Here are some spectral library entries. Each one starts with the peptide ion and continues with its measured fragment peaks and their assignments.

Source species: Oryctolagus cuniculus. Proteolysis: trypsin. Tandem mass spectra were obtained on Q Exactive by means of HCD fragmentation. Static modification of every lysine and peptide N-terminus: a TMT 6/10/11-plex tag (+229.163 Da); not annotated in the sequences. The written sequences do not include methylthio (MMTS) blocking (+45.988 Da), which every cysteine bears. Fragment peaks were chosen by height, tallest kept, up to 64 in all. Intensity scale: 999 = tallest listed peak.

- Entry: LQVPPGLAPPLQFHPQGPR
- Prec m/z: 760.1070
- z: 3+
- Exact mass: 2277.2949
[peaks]
(101.071,59) <imm(Q)>
(110.072,182) <imm(H)>
(120.081,30) <imm(F)>
(141.102,36) <internal-AP-CO>
(155.081,28) <internal-PG>
(167.118,63) <internal-PP-CO>
(169.097,34) <internal-AP>
(175.119,28) <y(1)>
(183.149,82) <internal-PL-CO>
(195.112,72) <internal-PP>
(211.144,54) <internal-PL>
(230.170,102) <intact tag>
(240.170,25)
(242.149,36) <internal-LQ>
(252.134,184) <internal-PPG>
(257.139,25) <internal-FH-CO>
(268.165,26) <internal-PGL>
(285.135,35) <internal-FH>
(308.196,57) <internal-PPL>
(312.166,55) <y(3)-NH3>
(315.259,49) <a(1)>
(325.223,29)
(329.192,42) <y(3)>
(334.221,79)
(337.222,113)
(339.203,98) <internal-PLQ>
(343.254,137) <b(1)>
(345.166,24)
(346.185,26) <y(6)++>
(365.218,112) <internal-PPGL>
(396.165,25)
(408.260,88)
(413.192,28) <internal-QFH>
(436.254,209) <internal-PPLQ>
(443.317,61) <a(2)>
(457.253,27) <y(4)>
(470.309,45)
(471.312,676) <b(2)>
(537.277,74) <y(5)-NH3>
(540.791,29)
(542.386,226) <a(3)>
(554.304,371) <y(5)>
(569.378,43)
(570.381,999) <b(3)>
(583.325,33) <internal-PPLQF>
(588.815,140) <y(10)++>
(623.329,53) <internal-PLQFH>
(637.344,258) <y(11)++>
(667.433,28) <b(4)>
(691.363,159) <y(6)>
(692.376,45)
(720.381,67) <internal-PPLQFH>
(821.507,250) <b(6)>
(838.432,198) <y(7)>
(906.592,37) <a(7)>
(934.592,138) <b(7)>
(949.461,36) <y(8)-NH3>
(966.490,147) <y(8)>
(1005.626,134) <b(8)>
(1079.568,56) <y(9)>
(1159.607,28) <y(10)-NH3>
(1176.627,324) <y(10)>
(1273.680,224) <y(11)>
(1344.703,36)
Estimated confidence: 0.99

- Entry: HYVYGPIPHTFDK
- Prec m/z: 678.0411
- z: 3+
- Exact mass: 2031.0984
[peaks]
(108.697,178)
(110.072,611) <imm(H)>
(110.928,138)
(136.075,392) <imm(Y)>
(138.030,171)
(140.872,148)
(145.318,151)
(145.486,161)
(166.061,266)
(177.180,177)
(178.767,159)
(180.720,147)
(183.149,199)
(207.124,193) <internal-PH-CO>
(213.216,163)
(228.604,210)
(230.170,994) <intact tag>
(235.119,999) <internal-PH>
(238.283,150)
(260.433,161)
(286.392,161)
(299.032,151)
(301.186,223)
(367.228,338) <b(1)>
(376.275,567) <y(1)>
(425.223,246) <b(5)++>
(459.079,179)
(491.300,178) <y(2)>
(530.292,535) <b(2)>
(539.052,186)
(595.788,180)
(629.358,476) <b(3)>
(638.369,283) <y(3)>
(696.496,189)
(739.417,467) <y(4)>
(745.810,239)
(792.421,232) <b(4)>
(849.442,406) <b(5)>
(864.289,201)
(973.531,241) <y(6)>
(1081.752,216)
(1657.929,227)
(1911.422,231)
(1989.544,247)
Estimated confidence: 0.99

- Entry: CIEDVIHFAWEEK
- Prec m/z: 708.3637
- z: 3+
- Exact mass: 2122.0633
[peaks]
(110.071,999) <imm(H)>
(110.075,72)
(120.081,49) <imm(F)>
(123.165,44)
(159.092,49) <imm(W)>
(160.277,48)
(228.166,78)
(230.170,131) <intact tag>
(285.135,49) <internal-HF>
(289.868,53)
(343.500,49)
(376.276,150) <y(1)>
(399.206,49)
(426.023,57)
(434.086,47)
(444.101,52)
(483.771,58)
(495.119,48)
(505.319,61) <y(2)>
(624.204,56)
(634.360,60) <y(3)>
(647.968,54)
(736.321,311) <b(4)>
(739.767,54)
(820.438,90) <y(4)>
(835.387,295) <b(5)>
(837.477,59)
(859.261,58)
(872.590,59)
(891.476,136) <y(5)>
(947.011,56)
(948.469,141) <b(6)>
(1038.548,67) <y(6)>
(1149.817,67)
(1792.016,69)
(1818.316,64)
(1868.469,64)
(1932.503,72)
(2152.917,86)
Estimated confidence: 0.99

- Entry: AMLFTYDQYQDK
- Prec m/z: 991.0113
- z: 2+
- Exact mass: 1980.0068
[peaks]
(105.351,112)
(106.082,118)
(110.858,120)
(111.624,138)
(112.441,119)
(115.580,107)
(163.490,113)
(173.148,108)
(188.159,160)
(230.170,999) <intact tag>
(232.362,135)
(244.094,144)
(270.370,118)
(271.830,126)
(273.211,245) <a(1)>
(288.847,115)
(301.207,478) <b(1)>
(311.862,154)
(336.277,137)
(373.980,128)
(376.275,466) <y(1)>
(432.247,467) <b(2)>
(464.712,164)
(517.337,134) <a(3)>
(518.062,123)
(545.332,443) <b(3)>
(631.664,132)
(647.441,146)
(692.397,345) <b(4)>
(793.447,206) <b(5)>
(889.306,152)
(940.087,146)
(1107.573,157)
(1242.294,170)
(1365.895,217)
(1693.896,192)
(1938.203,166)
Estimated confidence: 0.99

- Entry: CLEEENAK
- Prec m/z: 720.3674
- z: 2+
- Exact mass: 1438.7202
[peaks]
(110.071,86)
(188.159,89)
(230.170,999) <intact tag>
(273.211,146)
(351.171,85) <a(1)>
(354.540,76)
(376.275,161) <y(1)>
(379.167,189) <b(1)>
(447.314,111) <y(2)>
(492.253,82) <b(2)>
(561.355,132) <y(3)>
(593.295,140) <a(3)>
(620.292,81)
(621.292,169) <b(3)>
(664.793,85)
(690.395,138) <y(4)>
(879.374,183) <b(5)>
(993.426,144) <b(6)>
(1142.519,98)
(1215.713,81)
(1282.601,154)
(1285.610,107)
Estimated confidence: 0.99